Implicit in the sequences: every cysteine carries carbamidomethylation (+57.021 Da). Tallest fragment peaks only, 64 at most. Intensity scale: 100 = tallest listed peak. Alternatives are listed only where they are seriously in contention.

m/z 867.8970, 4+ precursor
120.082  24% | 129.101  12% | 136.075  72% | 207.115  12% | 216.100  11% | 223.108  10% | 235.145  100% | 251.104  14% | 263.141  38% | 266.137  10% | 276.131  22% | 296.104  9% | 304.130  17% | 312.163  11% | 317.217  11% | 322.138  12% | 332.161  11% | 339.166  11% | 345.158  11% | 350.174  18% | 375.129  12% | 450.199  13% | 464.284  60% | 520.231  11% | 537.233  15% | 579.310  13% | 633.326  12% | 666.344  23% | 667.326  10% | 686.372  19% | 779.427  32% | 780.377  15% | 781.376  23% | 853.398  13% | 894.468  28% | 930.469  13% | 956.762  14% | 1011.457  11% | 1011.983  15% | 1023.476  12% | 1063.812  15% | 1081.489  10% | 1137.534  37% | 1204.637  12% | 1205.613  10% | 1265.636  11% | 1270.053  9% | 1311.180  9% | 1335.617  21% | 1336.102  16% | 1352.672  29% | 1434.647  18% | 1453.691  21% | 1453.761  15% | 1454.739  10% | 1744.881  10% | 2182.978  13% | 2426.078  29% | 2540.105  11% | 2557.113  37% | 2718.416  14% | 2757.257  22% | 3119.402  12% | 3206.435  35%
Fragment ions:
immonium F: 120.08
y_1-H2O: 129.10
immonium Y: 136.08
internal QS: 216.10
internal YS-CO: 223.11
a_2: 235.15
internal YS: 251.10
b_2: 263.14
internal SSF-H2O: 304.13
y_3: 317.22
internal SSF: 322.14
b_3-H2O: 332.16
b_3: 350.17
internal SSFQ: 450.20
y_4: 464.28
y_5: 579.31
y_11²⁺: 633.33
y_6: 666.34
y_7: 779.43
y_8: 894.47
y_16²⁺: 930.47
y_25³⁺: 1011.46
y_17²⁺: 1011.98
y_10: 1137.53
y_11: 1265.64
y_21-H2O²⁺: 1270.05
y_22²⁺: 1335.62
y_12: 1352.67
y_24-NH3²⁺: 1434.65
y_13: 1453.69
y_15: 1744.88
y_18: 2182.98
y_20: 2426.08
y_21-NH3: 2540.11
y_21: 2557.11
y_23: 2757.26
y_26: 3119.40
y_27: 3206.44
Sequence: VYSSFQSLMNECYDKYTSKNEDLSDFGLK
Chance of being right: 0.99
PTMs: only the fixed ones; Molecular formula: C152H226N36O53S2; Precursor mass error: +1.5 ppm; Share of listed intensity explained: 72%; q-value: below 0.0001; Order not shown by the fragments: V1-Y2, F5-Q6, N10-E11, K15-Y16, N20-E21, G27-K29

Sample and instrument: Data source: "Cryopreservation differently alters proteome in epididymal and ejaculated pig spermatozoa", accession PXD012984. The origin of the sample is Sus scrofa domesticus. Recorded for this sample: material: spermatozoa. Digest: trypsin. The instrument was TripleTOF 5600.